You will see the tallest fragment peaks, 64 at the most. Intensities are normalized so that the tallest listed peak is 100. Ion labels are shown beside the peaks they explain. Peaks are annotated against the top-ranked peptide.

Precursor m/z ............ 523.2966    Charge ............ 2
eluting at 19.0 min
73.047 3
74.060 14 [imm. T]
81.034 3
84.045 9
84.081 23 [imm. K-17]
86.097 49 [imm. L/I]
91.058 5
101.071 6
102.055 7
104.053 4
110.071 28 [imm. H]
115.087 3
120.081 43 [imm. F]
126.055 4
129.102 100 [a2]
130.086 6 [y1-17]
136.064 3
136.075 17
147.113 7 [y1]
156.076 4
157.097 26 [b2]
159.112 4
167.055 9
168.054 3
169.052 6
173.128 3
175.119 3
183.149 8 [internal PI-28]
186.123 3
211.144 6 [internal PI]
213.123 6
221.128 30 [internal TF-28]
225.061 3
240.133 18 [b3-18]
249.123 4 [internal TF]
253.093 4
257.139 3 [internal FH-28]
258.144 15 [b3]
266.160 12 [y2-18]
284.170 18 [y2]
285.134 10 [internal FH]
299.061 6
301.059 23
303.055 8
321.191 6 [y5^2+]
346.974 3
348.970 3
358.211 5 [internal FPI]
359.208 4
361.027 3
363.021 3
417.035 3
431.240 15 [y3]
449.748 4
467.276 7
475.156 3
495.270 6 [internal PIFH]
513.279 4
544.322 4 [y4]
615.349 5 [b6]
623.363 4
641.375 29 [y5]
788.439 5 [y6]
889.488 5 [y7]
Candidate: GVTFPIFHK (prob. 99%)
Precursor mass error: +2.9 ppm
Bonds covered: 7 of 8
Observed mass: 1044.579 Da
Stretches of unproven order: G1-V2

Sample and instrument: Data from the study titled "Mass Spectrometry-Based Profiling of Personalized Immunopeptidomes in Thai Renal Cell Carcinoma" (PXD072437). The biological material was derived from Homo sapiens. Conditions of this sample: material: kidney tumour tissue; clinical group: renal cell carcinoma; extract: HLA class I immunopeptides (W6/32 immunoprecipitation); fraction: 5. Undigested sample; no protease applied. The peptides were measured on Q Exactive HF.